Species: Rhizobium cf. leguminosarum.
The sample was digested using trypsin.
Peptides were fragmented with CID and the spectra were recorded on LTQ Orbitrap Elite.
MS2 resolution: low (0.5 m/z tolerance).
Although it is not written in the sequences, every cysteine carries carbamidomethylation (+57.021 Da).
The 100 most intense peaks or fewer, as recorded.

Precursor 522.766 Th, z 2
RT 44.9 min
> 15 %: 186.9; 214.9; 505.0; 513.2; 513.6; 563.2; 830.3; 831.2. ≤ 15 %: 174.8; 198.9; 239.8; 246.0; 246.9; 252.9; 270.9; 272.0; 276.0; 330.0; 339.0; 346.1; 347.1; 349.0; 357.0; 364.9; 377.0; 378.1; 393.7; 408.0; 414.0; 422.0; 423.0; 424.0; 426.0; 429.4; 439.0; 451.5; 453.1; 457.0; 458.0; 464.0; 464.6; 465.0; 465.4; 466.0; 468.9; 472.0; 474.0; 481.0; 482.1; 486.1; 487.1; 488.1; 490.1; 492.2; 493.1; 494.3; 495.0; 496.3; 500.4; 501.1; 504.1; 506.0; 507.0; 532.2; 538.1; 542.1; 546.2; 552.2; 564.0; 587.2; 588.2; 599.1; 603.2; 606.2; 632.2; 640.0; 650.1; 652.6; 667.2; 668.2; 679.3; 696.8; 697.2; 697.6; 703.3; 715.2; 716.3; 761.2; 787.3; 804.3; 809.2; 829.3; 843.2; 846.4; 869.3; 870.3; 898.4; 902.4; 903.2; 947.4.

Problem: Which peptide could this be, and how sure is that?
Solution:
#1 TLDYLYEK | 99%

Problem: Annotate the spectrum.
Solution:
186.9  a2
214.9  b2
276.0  y2
330.0  b3
439.0  y3
493.1  b4
513.6  prec-18(2+)
552.2  y4
697.2  y5-18
715.2  y5
716.3  y5+i
830.3  y6
831.2  y6+i
898.4  b7